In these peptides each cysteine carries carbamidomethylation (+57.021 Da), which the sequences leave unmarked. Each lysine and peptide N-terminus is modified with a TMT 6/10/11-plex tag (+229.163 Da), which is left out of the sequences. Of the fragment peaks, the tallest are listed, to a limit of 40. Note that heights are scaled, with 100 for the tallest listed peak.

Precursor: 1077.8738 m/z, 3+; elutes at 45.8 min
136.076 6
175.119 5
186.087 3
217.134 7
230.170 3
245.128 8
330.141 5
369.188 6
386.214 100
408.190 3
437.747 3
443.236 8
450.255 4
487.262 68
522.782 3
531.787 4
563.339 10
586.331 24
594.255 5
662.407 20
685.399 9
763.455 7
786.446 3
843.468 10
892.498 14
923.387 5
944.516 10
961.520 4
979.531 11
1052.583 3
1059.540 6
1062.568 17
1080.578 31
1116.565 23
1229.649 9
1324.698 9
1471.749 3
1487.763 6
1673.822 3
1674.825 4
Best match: GYLVTESTPFYGESGGQLGDTGTVVTPGGR
Conf.: high, 99%
Elemental formula: C139[13C]4H220N35[15N]O49
Calculated mass: 3230.5934 Da
Precursor mass error: +1.9 ppm
Bond coverage: 22 of 29
Residues the ladder does not order: G1-Y2, P9-F10, G12-E13, G15-Q17, P27-G29
Annotation: 386.21 [y4] | 487.26 [y5] | 1080.58 [b8] | 586.33 [y6] | 1116.57 [y12] | 662.41 [b4] | 1062.57 [b8-H2O] | 892.50 [b6] | 979.53 [b7] | 944.52 [y10] | 563.34 [b3] | 843.47 [y9] | 685.40 [y7] | 1324.70 [b10] | 1229.65 [y13] | 245.13 [int PF] | 763.46 [b5] | 217.13 [int PF-CO] | 1487.76 [b11] | 136.08 [immonium Y] | 369.19 [y4-NH3] | 1059.54 [y11] | 594.26 [int PFYGE] | 330.14 [int SGGQ] | 175.12 [y1] | 450.26 [b2] | 961.52 [b7-H2O] | 1674.83 [b13 iso1] | 1471.75 [y16] | 408.19 [int PFY] | 786.45 [y8] | 1052.58 [a8] | 186.09 [int GQ] | 1673.82 [b13] | 230.17 [cleaved tag]

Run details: The sample was prepared from Oceanidesulfovibrio marinus. Sample conditions: run type: fraction series; strain: CS1; material: cells. Proteolytic enzyme: trypsin. Precursors were fragmented using HCD; instrument: Q Exactive Plus.